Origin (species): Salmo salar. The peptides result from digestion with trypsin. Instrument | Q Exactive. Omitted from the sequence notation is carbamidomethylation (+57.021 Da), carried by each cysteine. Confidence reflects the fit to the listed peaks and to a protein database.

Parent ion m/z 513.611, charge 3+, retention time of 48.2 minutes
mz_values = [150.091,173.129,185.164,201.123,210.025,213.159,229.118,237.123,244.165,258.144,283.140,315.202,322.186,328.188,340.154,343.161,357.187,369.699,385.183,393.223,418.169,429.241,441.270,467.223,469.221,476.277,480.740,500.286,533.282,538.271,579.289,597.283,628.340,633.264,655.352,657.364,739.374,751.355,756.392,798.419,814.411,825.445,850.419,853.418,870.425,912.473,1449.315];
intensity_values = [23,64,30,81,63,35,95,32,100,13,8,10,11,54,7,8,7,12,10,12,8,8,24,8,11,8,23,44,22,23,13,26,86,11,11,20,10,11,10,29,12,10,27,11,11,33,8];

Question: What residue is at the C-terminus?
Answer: K, that is, lysine.

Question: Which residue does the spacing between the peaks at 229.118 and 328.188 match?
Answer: With a residue mass of 99.068, valine (V) matches the gap of 99.070.

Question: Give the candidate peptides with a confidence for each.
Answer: VEVIVEGGQGAANAPK [99%]

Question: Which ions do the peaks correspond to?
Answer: 244.165 = y2 | 315.202 = y3 | 429.241 = y4 | 500.286 = y5 | 628.340 = y7 | 756.392 = y8 | 229.118 = b2 | 328.188 = b3 | 441.270 = b4 | 739.374 = y8-NH3 | 853.418 = y10-NH3 | 201.123 = a2 | 185.164 = int. VI-CO | 213.159 = int. VI | 283.140 = int. NAP | 343.161 = int. VEGG